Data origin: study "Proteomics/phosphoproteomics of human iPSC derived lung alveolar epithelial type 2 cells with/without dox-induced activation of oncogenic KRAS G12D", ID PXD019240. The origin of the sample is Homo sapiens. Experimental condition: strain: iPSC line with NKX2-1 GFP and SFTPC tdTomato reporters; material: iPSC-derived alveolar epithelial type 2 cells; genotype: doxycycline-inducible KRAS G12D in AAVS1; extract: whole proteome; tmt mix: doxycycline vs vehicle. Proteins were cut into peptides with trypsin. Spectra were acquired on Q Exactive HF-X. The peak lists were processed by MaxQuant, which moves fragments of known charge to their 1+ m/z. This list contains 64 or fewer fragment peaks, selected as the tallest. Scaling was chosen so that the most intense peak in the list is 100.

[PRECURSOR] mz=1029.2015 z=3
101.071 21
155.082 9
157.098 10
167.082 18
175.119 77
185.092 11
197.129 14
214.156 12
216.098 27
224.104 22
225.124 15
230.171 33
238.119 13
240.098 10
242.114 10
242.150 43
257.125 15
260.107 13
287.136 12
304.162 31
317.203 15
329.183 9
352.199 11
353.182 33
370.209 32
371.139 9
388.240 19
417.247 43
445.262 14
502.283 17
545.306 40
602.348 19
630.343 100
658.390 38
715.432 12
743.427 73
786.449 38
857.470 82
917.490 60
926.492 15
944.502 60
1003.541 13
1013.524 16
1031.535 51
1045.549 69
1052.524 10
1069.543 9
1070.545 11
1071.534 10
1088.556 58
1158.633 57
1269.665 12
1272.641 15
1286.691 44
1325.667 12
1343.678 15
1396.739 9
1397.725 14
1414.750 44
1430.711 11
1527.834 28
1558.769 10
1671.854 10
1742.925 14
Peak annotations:
  175.119 y_1
  304.162 y_2
  417.247 y_3
  545.306 y_4
  658.390 y_5
  786.449 y_6
  917.490 y_7
  1045.549 y_8
  1158.633 y_9
  1286.691 y_10
  1414.750 y_11
  1527.834 y_12
  1742.925 y_14
  317.203 b_1
  388.240 b_2
  445.262 b_3
  502.283 b_4
  630.343 b_5
  743.427 b_6
  857.470 b_7
  944.502 b_8
  1031.535 b_9
  1088.556 b_10
  1272.641 b_12
  1343.678 b_13
  1430.711 b_14
  1558.769 b_15
  1671.854 b_16
  287.136 y_2-NH3
  1269.665 y_10-NH3
  1396.739 y_11-H2O
  1397.725 y_11-NH3
  926.492 b_8-H2O
  1013.524 b_9-H2O
  1070.545 b_10-H2O
  1325.667 b_13-H2O
  602.348 a_5
  715.432 a_6
  1003.541 a_9
  155.082 internal GP
  157.098 internal PS-CO
  167.082 internal PS-H2O
  185.092 internal PS
  214.156 internal QL-CO
  216.098 internal SQ
  224.104 internal SGP-H2O
  242.114 internal SGP
  242.150 internal QL
  257.125 internal QQ
  260.107 internal QM
  329.183 internal SQL
  370.209 internal QLQ
  101.071 imm Q
  230.171 intact tag
Candidate peptides:
* [TMT6plex]-SAGGQLNSSGPSASQLQQLQMQLQLER | almost certain, 99%
PTMs: a TMT 6/10/11-plex tag on the N-terminus | Theoretical neutral mass: 3084.5825 Da | Cleavages seen: 25 of 26 | Protein: E3 ubiquitin-protein ligase KCMF1 (KCMF1, Q9P0J7) | Protein's organism: Homo sapiens